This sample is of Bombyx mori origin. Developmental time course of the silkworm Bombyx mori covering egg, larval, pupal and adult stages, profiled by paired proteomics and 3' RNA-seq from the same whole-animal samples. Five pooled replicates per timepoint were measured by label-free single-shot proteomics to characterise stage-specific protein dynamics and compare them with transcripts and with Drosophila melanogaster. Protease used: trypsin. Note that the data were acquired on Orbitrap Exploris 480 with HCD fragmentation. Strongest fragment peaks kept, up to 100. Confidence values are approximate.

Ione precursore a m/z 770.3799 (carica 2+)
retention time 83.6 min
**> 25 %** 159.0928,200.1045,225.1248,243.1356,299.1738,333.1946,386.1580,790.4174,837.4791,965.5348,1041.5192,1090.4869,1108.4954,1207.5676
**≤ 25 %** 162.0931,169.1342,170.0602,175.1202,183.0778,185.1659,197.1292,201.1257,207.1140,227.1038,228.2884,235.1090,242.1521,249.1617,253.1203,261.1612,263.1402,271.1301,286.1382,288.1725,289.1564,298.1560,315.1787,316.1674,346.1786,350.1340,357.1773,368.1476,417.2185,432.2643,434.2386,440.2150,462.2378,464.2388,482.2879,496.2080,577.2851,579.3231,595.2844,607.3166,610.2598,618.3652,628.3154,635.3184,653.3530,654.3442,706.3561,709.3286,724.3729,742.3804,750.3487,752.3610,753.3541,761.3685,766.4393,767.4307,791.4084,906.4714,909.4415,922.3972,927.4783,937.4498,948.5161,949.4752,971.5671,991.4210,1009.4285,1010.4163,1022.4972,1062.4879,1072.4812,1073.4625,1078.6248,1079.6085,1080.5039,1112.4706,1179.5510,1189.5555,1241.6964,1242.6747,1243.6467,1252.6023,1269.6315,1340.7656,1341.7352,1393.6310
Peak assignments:
| m/z | ion |
|---|---|
| 333.1946 | y2 +WK |
| 432.2643 | y3 +V |
| 618.3652 | y5 +SV |
| 790.4174 | y7 +GD |
| 927.4783 | y8 +H |
| 464.2388 | y8 2+ |
| 1041.5192 | y9 +N |
| 1269.6315 | y11 +DI |
| 635.3184 | y11 2+ |
| 271.1301 | b2 +(ac)-EV |
| 386.1580 | b3 +D |
| 750.3487 | b6 +INH |
| 922.3972 | b8 +GD |
| 1009.4285 | b9 +S |
| 1108.4954 | b10 +V |
| 1207.5676 | b11 +V |
| 316.1674 | y2-NH3 |
| 1252.6023 | y11-NH3 |
| 253.1203 | b2-H2O |
| 368.1476 | b3-H2O |
| 991.4210 | b9-H2O |
| 496.2080 | b9-H2O 2+ |
| 1090.4869 | b10-H2O |
| 1189.5555 | b11-H2O |
| 595.2844 | b11-H2O 2+ |
| 243.1356 | a2 |
| 1080.5039 | a10 |
| 761.3685 | parent-H2O 2+ |
| 159.0928 | immonium W |
Interpretation: (ac)-EVDINHGDSVVWK
Probability correct: 0.30